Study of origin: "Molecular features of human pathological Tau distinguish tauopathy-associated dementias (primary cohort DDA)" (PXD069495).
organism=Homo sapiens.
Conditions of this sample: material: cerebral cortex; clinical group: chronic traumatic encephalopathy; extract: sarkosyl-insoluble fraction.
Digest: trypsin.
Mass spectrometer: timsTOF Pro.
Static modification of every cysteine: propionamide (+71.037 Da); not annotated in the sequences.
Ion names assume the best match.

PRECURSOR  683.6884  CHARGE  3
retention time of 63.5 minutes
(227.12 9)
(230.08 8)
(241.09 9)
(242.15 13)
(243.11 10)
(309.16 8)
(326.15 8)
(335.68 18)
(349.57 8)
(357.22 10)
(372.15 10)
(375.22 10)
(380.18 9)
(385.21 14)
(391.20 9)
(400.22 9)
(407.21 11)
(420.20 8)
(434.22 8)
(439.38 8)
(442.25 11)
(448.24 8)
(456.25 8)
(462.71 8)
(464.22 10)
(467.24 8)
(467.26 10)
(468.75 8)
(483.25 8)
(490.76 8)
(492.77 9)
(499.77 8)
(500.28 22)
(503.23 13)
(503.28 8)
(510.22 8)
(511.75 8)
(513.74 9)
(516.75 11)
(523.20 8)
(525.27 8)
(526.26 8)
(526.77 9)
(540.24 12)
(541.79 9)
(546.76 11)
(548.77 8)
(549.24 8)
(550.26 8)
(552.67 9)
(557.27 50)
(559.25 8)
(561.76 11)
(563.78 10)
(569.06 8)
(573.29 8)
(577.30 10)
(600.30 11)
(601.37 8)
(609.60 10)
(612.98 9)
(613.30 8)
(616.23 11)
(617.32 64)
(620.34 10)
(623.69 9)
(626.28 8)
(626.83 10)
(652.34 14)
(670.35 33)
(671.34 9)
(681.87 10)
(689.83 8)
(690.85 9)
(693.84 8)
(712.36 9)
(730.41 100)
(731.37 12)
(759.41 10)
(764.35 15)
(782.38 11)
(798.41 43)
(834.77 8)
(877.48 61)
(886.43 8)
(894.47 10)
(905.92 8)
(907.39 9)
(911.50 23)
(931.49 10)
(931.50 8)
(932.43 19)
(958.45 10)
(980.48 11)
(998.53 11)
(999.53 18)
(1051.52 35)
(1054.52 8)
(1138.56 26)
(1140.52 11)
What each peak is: 375.22 y3 +EVK | 503.28 y4 +Q | 617.32 y5 +N | 730.41 y6 +I | 877.48 y7 +F | 1051.52 y8 +C | 526.26 y8^2 | 1138.56 y9 +S | 557.27 b5 | 670.35 b6 +L | 335.68 b6^2 | 798.41 b7 +Q | 911.50 b8 +L | 456.25 b8^2 | 998.53 b9 +S | 499.77 b9^2 | 357.22 y3-18 | 600.30 y5-17 | 540.24 b5-17 | 652.34 b6-18 | 391.20 b7-17^2 | 894.47 b8-17 | 490.76 b9-18^2 | 242.15 internal QL | 372.15 internal ENQ
Plausible peptides:
1) GKENQLQLSCFINQEVK: 0.99
PTMs: only the fixed ones
Formula: C88H145N25O29S
Mass error: +3.6 ppm
Intensity explained: 45%
Neutral mass: 2048.043 Da
Residues the ladder does not order: G1-Q5, E15-K17